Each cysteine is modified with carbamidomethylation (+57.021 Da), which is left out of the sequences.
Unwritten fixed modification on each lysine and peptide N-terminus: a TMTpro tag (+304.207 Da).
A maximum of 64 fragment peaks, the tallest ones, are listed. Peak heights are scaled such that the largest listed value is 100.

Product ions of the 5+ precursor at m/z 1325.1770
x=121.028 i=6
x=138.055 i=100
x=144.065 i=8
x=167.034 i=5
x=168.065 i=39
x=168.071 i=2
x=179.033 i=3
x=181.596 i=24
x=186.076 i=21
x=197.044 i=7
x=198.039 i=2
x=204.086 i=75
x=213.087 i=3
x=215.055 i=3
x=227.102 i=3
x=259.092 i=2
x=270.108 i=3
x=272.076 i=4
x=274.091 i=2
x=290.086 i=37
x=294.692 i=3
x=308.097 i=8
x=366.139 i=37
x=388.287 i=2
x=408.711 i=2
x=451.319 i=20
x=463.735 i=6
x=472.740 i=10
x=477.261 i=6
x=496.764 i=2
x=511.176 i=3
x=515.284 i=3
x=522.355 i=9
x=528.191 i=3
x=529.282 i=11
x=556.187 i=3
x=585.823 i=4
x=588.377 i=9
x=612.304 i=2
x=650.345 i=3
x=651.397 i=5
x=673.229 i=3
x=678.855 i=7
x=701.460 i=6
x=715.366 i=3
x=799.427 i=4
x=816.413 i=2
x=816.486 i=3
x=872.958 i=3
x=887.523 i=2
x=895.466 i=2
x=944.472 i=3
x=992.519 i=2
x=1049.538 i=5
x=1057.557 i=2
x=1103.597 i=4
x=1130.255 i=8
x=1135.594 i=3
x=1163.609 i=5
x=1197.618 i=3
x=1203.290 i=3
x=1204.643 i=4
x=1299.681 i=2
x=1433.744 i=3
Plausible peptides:
1. GDTHTQILEGLQFN(HexNAc5Hex6NeuGc4)LTQTSEADIHK picked at isotope +1 [90%]
Formula: C256[13C]14H433N45[15N]4O140
Theoretical neutral mass: 6619.8620 Da
Matched intensity: 79%
Backbone bonds with an ion: 18 of 24
Marked peaks: 138.055 (HexNAc fragment oxonium), 144.065 (HexNAc fragment oxonium), 168.065 (HexNAc-2H2O oxonium), 186.076 (HexNAc-H2O oxonium), 204.086 (HexNAc oxonium), 290.086 (NeuGc-H2O oxonium), 294.692 (y2(2+)), 308.097 (NeuGc oxonium), 366.139 (HexHexNAc oxonium), 408.711 (b5(2+)), 451.319 (y1), 463.735 (b6-18(2+)), 472.740 (b6(2+)), 477.261 (b2), 528.191 (Hex2HexNAc oxonium), 529.282 (b7(2+)), 585.823 (b8(2+)), 588.377 (y2), 650.345 (b9(2+)), 678.855 (b10(2+)), 701.460 (y3), 715.366 (b4), 799.427 (b12(2+)), 816.413 (b5), 816.486 (y4), 872.958 (b13(2+)), 887.523 (y5), 895.466 (y13-18(2+)), 944.472 (b6), 1057.557 (b7), 1103.597 (y7), 1135.594 (Y0(3+)), 1203.290 (Y1(3+)), 1204.643 (y8), 1299.681 (b9), 1433.744 (y10)

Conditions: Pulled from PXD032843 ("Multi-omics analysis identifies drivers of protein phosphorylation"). In terms of species, the sample is from Mus musculus. The sample: strain: Collaborative Cross strains (mixed in multiplex); material: heart; treatment: fasted 6 hours; extract: Fe-NTA phosphopeptide enrichment; multiplexed samples: male and female mice of 58 Collaborative Cross strains plus pooled reference. For digestion, trypsin was used. Fragmentation method: HCD.